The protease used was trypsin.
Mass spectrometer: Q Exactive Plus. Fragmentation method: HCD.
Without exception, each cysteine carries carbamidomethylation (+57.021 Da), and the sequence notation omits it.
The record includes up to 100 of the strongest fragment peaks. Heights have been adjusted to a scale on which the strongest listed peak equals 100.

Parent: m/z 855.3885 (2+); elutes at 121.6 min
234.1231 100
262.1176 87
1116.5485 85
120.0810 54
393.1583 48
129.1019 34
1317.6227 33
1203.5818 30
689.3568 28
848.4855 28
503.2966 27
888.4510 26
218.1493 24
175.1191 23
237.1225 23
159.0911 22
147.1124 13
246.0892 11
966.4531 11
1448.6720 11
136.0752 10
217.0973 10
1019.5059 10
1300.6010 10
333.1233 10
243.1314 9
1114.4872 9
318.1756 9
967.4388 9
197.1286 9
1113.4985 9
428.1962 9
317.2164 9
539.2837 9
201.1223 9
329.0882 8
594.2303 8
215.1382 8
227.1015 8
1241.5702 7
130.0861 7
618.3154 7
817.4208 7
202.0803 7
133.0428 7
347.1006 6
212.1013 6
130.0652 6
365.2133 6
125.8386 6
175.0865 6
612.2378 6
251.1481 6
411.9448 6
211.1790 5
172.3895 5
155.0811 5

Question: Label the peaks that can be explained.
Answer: 147.11 -> y1 +K, 218.15 -> y2 +A, 317.22 -> y3 +V, 503.30 -> y4 +W, 618.32 -> y5 +D, 689.36 -> y6 +A, 817.42 -> y7 +Q, 888.45 -> y8 +A, 1019.51 -> y9 +M, 1116.55 -> y10 +P, 1203.58 -> y11 +S, 1317.62 -> y12 +N, 1448.67 -> y13 +M, 262.12 -> b2 +NF, 393.16 -> b3 +M, 594.23 -> b5 +NS, 129.10 -> y1-H2O, 130.09 -> y1-NH3, 201.12 -> y2-NH3, 1300.60 -> y12-NH3, 234.12 -> a2, 202.08 -> internal NS, 246.09 -> internal MN, 333.12 -> internal MNS, 428.20 -> internal PMAQ, 120.08 -> F immonium, 159.09 -> W immonium

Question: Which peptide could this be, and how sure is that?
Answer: NFMNSPMAQADWVAK
Confidence: 0.99

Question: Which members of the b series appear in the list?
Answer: b2, b3 and b5.